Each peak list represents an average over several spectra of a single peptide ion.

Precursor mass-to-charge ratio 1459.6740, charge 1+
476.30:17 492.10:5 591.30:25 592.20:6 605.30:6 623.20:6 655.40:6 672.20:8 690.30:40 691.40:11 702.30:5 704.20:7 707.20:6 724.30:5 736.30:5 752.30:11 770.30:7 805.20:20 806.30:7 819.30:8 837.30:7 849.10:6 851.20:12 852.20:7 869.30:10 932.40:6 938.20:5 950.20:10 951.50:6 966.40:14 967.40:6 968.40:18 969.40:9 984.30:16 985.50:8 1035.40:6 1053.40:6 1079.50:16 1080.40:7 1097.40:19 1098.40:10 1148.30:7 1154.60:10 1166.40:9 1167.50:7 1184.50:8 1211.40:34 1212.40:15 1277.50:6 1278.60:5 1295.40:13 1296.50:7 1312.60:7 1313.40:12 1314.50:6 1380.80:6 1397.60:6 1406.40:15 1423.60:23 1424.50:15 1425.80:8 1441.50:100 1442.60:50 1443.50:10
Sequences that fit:
* FTGWYDVDLSEK: 99%
Modified residues: none | Calculated monoisotopic mass: 1458.6667 Da | Taxon: Escherichia coli
Fragment ions:
- 476.30: y4+
- 591.30: y5+
- 592.20: y5+ isotope
- 690.30: y6+
- 691.40: y6+ isotope
- 752.30: b6-H2O+
- 805.20: y7+
- 806.30: y7+ isotope
- 851.20: b7-H2O+
- 852.20: b7-H2O+ isotope
- 869.30: b7+
- 966.40: b8-H2O+
- 967.40: b8-H2O+ isotope
- 968.40: y8+
- 969.40: y8+ isotope
- 984.30: b8+
- 1079.50: b9-H2O+
- 1080.40: b9-H2O+ isotope
- 1097.40: b9+
- 1098.40: b9+ isotope
- 1154.60: y9+
- 1166.40: b10-H2O+
- 1167.50: b10-H2O+ isotope
- 1211.40: y10+
- 1212.40: y10+ isotope
- 1295.40: b11-H2O+
- 1296.50: b11-H2O+ isotope
- 1313.40: b11+
- 1314.50: b11+ isotope
- 1441.50: parent-H2O+

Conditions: Derived from Escherichia coli. The experiment used CID for fragmentation. Fragments were measured at unit resolution, so match them within 0.5 m/z.